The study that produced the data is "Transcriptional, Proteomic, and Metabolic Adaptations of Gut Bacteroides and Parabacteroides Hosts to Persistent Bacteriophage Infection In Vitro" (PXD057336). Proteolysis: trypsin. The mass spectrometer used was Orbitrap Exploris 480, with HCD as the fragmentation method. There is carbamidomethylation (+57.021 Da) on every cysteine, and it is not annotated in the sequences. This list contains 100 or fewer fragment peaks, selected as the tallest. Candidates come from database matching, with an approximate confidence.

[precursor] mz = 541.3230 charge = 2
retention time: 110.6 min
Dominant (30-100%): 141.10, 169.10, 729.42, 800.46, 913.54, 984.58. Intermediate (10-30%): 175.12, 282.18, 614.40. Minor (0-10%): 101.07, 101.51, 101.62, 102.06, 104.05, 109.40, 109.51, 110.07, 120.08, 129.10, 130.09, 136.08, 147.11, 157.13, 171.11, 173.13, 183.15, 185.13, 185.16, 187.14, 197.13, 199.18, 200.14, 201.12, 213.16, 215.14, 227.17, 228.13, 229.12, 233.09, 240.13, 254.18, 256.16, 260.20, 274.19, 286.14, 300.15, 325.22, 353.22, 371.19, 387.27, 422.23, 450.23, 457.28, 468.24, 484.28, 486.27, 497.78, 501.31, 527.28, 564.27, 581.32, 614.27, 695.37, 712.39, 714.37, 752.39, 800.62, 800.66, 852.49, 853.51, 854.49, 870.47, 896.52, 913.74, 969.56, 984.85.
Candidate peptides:
* PALADLNIVR - 99%
Mass error: +2.1 ppm; Explained intensity: 87%; Backbone bonds with an ion: 9 of 9; Neutral mass: 1080.631 Da; Peptide ends: one end was not made by the enzyme; Stretches of unproven order: none
Explained peaks: b2 = 169.10; y8 = 913.54; y7 = 800.46; a2 = 141.10; y9 = 984.58; y6 = 729.42; b3 = 282.18; y5 = 614.40; y1 = 175.12; y4 = 501.31; b4 = 353.22; internal IV-CO = 185.16; b5 = 468.24; internal AL-CO = 157.13; internal AL = 185.13; internal LN-CO = 200.14; y2 = 274.19; a4 = 325.22; internal IV = 213.16; internal LAD = 300.15; y3 = 387.27; b7 = 695.37; internal DL-CO = 201.12; y8++ = 457.28; y8-NH3 = 896.52; b5-H2O = 450.23; y4-NH3 = 484.28; a3 = 254.18; internal DL = 229.12; internal ALAD = 371.19; internal LN = 228.13; internal ALA = 256.16; b6 = 581.32